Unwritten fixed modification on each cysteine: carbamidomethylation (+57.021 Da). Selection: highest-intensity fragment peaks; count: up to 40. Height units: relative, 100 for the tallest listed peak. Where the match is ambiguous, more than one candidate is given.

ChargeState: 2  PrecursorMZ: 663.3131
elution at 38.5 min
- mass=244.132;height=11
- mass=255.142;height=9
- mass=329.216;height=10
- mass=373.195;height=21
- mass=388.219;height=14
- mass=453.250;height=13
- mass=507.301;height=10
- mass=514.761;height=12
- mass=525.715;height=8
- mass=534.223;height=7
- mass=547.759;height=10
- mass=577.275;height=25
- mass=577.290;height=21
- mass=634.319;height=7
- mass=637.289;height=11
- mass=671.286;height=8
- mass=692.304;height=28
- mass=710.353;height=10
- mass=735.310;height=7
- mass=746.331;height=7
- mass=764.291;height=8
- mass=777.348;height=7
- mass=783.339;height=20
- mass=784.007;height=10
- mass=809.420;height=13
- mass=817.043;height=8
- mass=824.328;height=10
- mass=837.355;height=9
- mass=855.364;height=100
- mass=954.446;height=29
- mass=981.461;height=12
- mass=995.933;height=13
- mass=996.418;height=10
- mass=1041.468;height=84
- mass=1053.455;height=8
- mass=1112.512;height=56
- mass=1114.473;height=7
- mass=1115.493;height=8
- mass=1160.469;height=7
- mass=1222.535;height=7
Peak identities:
577.275: y5
692.304: y6 +D
855.364: y7 +Y
954.446: y8 +V
1041.468: y9 +S
1112.512: y10 +A
634.319: b6
255.142: y2-NH3
837.355: y7-H2O
547.759: y10-H2O^2+
453.250: b5-H2O
Matches:
1. NVASVYDSSMPR, 0.99
Formula: C55H88N16O20S; Mass error: +2.6 ppm; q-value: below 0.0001; Protein match: Heavy metal efflux pump, CzcA family (Fjoh_2731, A5FGC2); Stretches of unproven order: N1-V2, S8-R12

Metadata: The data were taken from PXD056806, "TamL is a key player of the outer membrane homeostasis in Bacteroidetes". The sample comes from Flavobacterium johnsoniae. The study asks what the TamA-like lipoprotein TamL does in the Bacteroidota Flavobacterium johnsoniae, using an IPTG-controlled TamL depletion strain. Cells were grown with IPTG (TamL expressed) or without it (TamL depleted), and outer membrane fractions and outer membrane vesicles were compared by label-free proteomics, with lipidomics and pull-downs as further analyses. The proteins were cleaved with trypsin. The peptides were measured on timsTOF Pro.